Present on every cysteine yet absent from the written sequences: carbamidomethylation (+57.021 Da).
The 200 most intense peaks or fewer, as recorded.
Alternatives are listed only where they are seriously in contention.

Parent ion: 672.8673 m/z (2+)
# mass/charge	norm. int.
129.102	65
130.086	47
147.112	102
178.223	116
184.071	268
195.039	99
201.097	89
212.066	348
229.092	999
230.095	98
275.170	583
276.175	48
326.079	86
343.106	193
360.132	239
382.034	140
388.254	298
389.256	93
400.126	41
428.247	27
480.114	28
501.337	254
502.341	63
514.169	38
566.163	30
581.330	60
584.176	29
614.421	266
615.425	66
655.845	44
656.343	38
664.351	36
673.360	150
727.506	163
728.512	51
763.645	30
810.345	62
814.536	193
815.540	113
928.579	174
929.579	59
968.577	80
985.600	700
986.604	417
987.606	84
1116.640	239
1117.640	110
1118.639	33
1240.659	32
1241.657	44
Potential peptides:
#1 NNMGNSLLLIGAK [99%]
Elemental formula: C57H101N17O18S
Explained intensity: 84%
Bond coverage: 10 of 12
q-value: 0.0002
Identified fragments: y1 at 147.112; y3 at 275.170; y4 at 388.254; y5 at 501.337; y6 at 614.421; y7 at 727.506; y8 at 814.536; y9 at 928.579; y10 at 985.600; y11 at 1116.640; b2 at 229.092; b3 at 360.132; y1-H2O at 129.102; y1-NH3 at 130.086; y10-NH3 at 968.577; b2-NH3 at 212.066; b3-NH3 at 343.106; b4-NH3 at 400.126; b5-NH3 at 514.169; a2 at 201.097; prec-NH3++ at 664.351; internal NSLL at 428.247; b2 isotope at 230.095; y3 isotope at 276.175; y4 isotope at 389.256; y5 isotope at 502.341; y6 isotope at 615.425; y7 isotope at 728.512; y8 isotope at 815.540; y9 isotope at 929.579; y10 isotope at 986.604; y10 2nd isotope at 987.606; y11 isotope at 1117.640; y11 2nd isotope at 1118.639

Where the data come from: The digesting enzyme was trypsin. Fragmentation: HCD; instrument: Orbitrap Fusion Lumos.